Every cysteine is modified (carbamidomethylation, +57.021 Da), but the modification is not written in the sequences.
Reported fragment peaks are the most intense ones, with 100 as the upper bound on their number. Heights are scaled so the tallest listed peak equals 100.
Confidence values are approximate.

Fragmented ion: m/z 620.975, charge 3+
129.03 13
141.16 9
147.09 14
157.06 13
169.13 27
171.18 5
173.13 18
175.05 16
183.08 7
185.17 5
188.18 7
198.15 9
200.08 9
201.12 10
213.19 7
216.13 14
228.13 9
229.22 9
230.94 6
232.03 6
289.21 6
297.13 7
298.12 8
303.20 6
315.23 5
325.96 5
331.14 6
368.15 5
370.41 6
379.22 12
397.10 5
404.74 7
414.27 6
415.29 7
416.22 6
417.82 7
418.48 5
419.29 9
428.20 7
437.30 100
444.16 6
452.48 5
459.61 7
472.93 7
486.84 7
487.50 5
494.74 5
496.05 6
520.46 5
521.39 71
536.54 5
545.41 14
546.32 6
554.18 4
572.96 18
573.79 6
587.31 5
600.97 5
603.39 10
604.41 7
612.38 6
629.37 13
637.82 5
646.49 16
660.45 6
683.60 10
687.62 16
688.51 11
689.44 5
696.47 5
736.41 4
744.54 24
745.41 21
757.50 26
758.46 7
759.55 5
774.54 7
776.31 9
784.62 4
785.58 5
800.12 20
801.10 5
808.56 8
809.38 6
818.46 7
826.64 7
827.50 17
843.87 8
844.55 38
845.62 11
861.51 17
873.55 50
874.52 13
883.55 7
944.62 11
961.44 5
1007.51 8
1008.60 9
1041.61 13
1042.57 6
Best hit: SSAQITEHYSPDTLVGR
Match confidence: 0.99
Alternatives: none found
PTMs: none
Monoisotopic mass: 1859.9014 Da
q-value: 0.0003
From protein: tRNA-binding protein (KEC54_08960, A0AAX3WM52)
Protein's organism: Methylorubrum extorquens
Residues the ladder does not order: S1-A3, I5-E7, T13-R17
Peak labels: 147.09 -> a2 | 175.05 -> b2 or y1 | 228.13 -> b3-H2O | 545.41 -> y5 | 546.32 -> y5 iso1 | 572.96 -> y10^2 | 660.45 -> y6 | 744.54 -> y13^2 | 757.50 -> y7 | 758.46 -> y7 iso1 | 808.56 -> y14^2 | 827.50 -> y8-NH3 | 844.55 -> y8 | 845.62 -> y8 iso1 | 1007.51 -> y9

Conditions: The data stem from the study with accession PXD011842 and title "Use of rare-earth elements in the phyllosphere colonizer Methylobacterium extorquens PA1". The sample was obtained from Methylorubrum extorquens PA1. The sample: strain: PA1; material: bacterial cells. Peptides were generated by digestion with trypsin. The measurements used Orbitrap Fusion as the mass spectrometer and HCD for fragmentation. MS2 resolution: low (0.5 m/z tolerance).